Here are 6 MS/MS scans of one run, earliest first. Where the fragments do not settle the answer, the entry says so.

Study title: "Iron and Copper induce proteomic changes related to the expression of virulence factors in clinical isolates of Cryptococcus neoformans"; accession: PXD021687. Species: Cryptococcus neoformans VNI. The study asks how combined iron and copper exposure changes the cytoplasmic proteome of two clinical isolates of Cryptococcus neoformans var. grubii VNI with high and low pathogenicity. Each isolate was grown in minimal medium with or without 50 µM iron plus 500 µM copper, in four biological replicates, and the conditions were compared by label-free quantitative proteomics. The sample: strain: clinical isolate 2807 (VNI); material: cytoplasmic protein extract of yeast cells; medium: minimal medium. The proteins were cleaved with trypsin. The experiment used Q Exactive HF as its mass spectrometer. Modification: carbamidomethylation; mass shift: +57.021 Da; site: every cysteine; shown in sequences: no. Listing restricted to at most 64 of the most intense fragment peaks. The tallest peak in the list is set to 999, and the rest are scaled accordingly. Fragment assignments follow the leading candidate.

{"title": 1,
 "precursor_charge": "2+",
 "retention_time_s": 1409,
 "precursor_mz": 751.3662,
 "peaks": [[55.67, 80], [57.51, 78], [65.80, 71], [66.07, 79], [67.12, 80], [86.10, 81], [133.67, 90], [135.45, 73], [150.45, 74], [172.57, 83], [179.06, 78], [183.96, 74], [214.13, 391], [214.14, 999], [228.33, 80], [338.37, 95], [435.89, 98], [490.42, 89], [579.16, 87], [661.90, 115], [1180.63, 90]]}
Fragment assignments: none
Best match: none found
Precursor neutral mass: 1500.718 Da

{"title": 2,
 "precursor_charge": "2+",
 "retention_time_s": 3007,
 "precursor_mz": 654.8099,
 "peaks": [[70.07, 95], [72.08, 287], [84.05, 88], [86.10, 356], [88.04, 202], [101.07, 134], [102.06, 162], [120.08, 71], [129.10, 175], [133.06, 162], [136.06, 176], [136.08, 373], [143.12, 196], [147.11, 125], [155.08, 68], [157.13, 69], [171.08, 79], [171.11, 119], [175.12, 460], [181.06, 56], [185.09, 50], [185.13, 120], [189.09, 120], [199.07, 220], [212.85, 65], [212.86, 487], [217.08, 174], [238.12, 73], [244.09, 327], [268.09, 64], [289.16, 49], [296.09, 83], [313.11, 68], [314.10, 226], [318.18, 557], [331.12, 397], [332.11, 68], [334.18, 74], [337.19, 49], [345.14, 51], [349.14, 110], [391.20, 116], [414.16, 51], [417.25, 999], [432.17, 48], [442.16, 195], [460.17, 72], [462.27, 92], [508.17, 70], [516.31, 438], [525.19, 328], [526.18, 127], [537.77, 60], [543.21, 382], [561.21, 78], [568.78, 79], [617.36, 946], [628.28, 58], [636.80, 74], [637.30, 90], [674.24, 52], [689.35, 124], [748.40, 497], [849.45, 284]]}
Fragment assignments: none
Best match: unknown
Precursor neutral mass: 1307.605 Da

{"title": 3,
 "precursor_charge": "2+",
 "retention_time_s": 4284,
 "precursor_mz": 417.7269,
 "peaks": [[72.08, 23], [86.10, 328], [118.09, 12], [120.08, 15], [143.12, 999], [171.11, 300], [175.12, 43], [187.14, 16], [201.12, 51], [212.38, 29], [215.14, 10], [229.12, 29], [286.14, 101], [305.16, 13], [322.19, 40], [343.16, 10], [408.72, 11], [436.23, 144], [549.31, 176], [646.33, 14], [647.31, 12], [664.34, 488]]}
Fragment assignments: 175.12 (y1); 322.19 (y2); 436.23 (y3); 549.31 (y4); 664.34 (y5); 171.11 (b2); 286.14 (b3); 305.16 (y2-NH3); 646.33 (y5-H2O); 647.31 (y5-NH3); 143.12 (a2); 408.72 (prec-H2O 2+); 201.12 (internal LD-CO); 229.12 (internal LD); 343.16 (internal DLN); 86.10 (imm(L/I)); 120.08 (imm(F))
Best match: GLDLNFR (prob. 90%)
Source protein: Dehydrogenase (CNAG_01540, J9W102) | Precursor neutral mass: 833.439 Da | Residues the ladder does not order: G1-L2

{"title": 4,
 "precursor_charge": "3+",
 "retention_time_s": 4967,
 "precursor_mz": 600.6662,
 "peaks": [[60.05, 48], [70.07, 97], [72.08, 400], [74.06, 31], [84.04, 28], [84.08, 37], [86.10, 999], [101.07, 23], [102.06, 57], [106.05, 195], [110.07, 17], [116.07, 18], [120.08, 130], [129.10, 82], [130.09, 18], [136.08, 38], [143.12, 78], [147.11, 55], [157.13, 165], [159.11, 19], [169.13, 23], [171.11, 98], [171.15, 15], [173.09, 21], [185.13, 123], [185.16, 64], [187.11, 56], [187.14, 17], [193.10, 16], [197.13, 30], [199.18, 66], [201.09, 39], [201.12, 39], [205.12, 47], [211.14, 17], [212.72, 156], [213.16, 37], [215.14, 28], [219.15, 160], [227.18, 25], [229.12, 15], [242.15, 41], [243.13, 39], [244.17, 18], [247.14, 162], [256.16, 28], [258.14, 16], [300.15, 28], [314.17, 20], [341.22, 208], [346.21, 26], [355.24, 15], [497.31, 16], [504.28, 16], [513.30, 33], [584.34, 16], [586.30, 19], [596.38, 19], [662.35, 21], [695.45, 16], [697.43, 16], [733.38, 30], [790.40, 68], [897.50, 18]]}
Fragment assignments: none
Best match: unidentified
Precursor neutral mass: 1798.977 Da

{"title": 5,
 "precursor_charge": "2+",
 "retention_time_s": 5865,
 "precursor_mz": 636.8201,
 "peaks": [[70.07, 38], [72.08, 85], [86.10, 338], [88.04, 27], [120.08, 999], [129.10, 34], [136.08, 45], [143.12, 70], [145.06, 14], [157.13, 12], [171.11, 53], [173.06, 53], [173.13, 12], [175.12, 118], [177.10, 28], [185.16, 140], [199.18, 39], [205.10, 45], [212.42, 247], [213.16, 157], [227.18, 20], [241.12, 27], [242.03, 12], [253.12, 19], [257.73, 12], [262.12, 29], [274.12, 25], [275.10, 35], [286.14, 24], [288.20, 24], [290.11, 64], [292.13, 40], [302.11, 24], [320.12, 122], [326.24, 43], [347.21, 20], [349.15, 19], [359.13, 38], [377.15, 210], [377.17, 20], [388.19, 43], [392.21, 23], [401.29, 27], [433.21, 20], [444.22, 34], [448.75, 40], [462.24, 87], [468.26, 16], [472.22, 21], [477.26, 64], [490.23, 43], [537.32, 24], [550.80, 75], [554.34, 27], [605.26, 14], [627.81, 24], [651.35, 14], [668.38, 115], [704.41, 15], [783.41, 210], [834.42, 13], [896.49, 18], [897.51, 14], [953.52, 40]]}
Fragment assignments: none
Best match: unidentified
Precursor neutral mass: 1271.626 Da

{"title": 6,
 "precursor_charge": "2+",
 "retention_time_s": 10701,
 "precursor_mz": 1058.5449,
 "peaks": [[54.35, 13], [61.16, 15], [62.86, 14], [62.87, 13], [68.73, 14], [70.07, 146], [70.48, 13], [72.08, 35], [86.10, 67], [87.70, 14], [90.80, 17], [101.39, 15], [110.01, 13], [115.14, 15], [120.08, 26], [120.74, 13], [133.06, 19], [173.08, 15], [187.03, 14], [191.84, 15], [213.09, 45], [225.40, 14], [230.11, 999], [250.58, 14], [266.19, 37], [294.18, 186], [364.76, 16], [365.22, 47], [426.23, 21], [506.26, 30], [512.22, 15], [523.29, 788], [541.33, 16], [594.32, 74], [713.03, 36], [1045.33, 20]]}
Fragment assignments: none
Best match: no peptide assigned
Precursor neutral mass: 2115.075 Da